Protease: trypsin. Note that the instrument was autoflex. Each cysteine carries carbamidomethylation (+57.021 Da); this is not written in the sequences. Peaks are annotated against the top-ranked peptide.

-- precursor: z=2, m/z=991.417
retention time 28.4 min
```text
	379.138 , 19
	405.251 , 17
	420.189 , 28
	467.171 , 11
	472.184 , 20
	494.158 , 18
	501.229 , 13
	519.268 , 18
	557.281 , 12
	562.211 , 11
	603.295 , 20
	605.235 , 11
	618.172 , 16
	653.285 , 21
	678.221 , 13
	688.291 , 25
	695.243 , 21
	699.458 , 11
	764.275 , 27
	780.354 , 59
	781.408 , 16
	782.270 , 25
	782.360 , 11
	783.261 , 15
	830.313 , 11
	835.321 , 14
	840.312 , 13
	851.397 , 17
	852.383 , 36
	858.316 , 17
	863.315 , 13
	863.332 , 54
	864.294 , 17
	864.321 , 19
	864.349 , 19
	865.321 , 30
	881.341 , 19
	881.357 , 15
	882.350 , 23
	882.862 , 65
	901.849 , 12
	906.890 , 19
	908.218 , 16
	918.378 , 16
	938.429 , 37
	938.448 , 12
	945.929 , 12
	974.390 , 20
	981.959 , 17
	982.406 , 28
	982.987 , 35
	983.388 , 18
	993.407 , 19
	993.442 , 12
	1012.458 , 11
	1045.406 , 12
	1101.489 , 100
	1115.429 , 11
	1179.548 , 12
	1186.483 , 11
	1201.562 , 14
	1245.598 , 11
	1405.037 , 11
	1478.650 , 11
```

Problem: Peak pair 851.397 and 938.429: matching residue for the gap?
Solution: The gap comes to 87.032. The residue that fits is serine (S), residue mass 87.032.

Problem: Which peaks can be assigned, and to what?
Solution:
1101.489  y10
780.354  y7
863.332  b8-H2O
938.429  y9
420.189  b4
982.406  precursor-H2O^2
764.275  b7-H2O
782.270  b7
882.350  y16^2
695.243  b6
603.295  y6-NH3
881.341  b8
864.321  b8-NH3
519.268  y5
851.397  y8
678.221  b6-NH3
562.211  b5-H2O

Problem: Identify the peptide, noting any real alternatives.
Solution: FANSCDSVYSACTDGTVK, probability 0.99

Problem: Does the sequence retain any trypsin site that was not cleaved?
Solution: No, none.

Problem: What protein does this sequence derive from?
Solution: WD repeat-containing protein 89 (WDR89, Q96FK6), residues 78 to 95.

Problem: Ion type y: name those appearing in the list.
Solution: y5, y7, y8, y9, y10 and y16.

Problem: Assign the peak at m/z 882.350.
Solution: The signal at m/z 882.350 is annotated y16^2: the last 16 residues (NSCDSVYSACTDGTVK), charge 2+.